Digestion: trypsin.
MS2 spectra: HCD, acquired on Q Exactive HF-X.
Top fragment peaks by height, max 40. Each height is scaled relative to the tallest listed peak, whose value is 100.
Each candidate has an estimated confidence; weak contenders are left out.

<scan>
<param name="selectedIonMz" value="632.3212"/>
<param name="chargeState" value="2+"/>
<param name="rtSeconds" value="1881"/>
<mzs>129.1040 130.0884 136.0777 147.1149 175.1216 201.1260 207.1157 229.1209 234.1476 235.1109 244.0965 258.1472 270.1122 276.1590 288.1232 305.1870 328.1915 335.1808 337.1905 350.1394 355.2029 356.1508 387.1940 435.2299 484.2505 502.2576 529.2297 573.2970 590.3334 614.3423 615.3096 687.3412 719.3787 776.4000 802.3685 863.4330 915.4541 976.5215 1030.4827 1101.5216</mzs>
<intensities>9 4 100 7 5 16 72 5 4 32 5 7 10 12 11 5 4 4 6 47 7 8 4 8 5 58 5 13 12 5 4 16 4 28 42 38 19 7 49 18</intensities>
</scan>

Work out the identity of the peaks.
175.1216 (y1 +R); 590.3334 (y5); 719.3787 (y6 +E); 776.4000 (y7 +G); 863.4330 (y8 +S); 976.5215 (y9 +L); 288.1232 (b3 +EGT); 270.1122 (b3-H2O)

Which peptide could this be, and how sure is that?
EGTLSGESSQIR
Confidence: 99%

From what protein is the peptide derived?
Helix-turn-helix domain-containing protein (RAK27_13115, A0AAW9KBP4, Carnobacterium maltaromaticum), residues 147 to 158.

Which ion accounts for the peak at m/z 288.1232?
m/z 288.1232, ion b3, the first 3 residues (EGT), charge 1+.